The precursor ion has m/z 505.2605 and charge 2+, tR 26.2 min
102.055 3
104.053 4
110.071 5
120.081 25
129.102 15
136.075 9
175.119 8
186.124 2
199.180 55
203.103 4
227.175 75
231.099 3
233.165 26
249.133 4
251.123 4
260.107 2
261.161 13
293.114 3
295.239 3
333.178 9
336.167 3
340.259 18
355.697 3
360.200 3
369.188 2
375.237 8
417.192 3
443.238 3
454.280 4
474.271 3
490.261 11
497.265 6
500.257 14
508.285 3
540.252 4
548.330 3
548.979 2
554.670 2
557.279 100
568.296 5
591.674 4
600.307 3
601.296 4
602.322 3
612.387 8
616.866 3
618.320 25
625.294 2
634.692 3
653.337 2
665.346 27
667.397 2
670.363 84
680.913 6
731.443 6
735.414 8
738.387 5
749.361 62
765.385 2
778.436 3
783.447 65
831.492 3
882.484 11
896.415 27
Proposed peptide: IFMQDLSR (99%)
Mods: none
Precursor error: +0.2 ppm
Share of listed intensity explained: 23%
Cleavages seen: 5 of 7
Measured neutral mass: 1008.506 Da
Residues whose order the peaks leave open: I1-F2, L6-S7
Labelled peaks:
ion	m/z
immonium M	104.053
immonium F	120.081
y1	175.119
a2	233.165
b2	261.161
y3	375.237
y4	490.261
y5-H2O	600.307
y5-NH3	601.296
y5	618.320
y6	749.361
Likely co-fragmented peptide: ILILGGGPNR [z=2] - b2 227.175, b3 340.259, y4 443.238, y5 500.257, y6 557.279, y7 670.363, y8 783.447

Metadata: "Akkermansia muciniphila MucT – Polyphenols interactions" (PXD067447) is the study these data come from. Source organism: Akkermansia muciniphila ATCC BAA-835. enzyme=trypsin. Instrument and fragmentation method: Orbitrap Exploris 480, HCD.